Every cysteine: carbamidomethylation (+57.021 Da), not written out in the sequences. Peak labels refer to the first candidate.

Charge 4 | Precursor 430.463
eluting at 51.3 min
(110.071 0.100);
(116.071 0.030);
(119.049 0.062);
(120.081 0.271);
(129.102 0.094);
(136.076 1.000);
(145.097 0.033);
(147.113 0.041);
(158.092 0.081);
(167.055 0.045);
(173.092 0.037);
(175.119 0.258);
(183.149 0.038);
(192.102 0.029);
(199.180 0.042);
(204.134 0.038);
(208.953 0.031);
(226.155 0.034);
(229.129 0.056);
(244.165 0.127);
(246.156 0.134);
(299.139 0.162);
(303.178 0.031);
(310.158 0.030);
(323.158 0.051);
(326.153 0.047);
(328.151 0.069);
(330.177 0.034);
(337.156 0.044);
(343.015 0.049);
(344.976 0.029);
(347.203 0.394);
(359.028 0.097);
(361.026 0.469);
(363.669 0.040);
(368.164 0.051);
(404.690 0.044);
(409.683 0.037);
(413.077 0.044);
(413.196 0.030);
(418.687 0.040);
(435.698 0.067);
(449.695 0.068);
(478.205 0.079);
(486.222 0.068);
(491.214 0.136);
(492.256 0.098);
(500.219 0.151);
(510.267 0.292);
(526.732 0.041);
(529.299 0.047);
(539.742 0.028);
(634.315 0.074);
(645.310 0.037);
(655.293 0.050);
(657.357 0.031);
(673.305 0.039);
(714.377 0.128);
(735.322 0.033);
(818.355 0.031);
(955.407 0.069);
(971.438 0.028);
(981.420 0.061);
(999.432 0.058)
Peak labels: 175.119: y1 +R; 246.156: y2 +A; 347.203: y3 +T; 510.267: y4 +Y; 735.322: b5; 368.164: b5^2+; 449.695: b6^2+ +Y; 999.432: b7 +T; 500.219: b7^2+; 158.092: y1-NH3; 229.129: y2-NH3; 330.177: y3-NH3; 492.256: y4-H2O; 981.420: b7-H2O; 491.214: b7-H2O^2+; 539.742: b8-H2O^2+; 299.139: a2; 971.438: a7; 145.097: int. TA-CO; 173.092: int. TA; 110.071: H immonium; 136.076: Y immonium
Suggested sequence: YYHDRYTPLYTAR
ID confidence: 99%
Alternative assignments: none in contention
Modified residues: none | Calculated monoisotopic mass: 1717.8213 Da | Backbone bonds with an ion: 7 of 12 | Protein match: Ubiquitin carboxyl-terminal hydrolase 42 (Usp42, B2RQC2) | Organism: Mus musculus | Observed mass: 1717.823 Da | Stretches of unproven order: Y1-R5, P8-L9

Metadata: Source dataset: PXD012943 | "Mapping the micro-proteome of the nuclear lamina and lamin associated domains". Species of origin: Mus musculus. Protease used: trypsin. Recorded with HCD fragmentation (instrument: LTQ Orbitrap).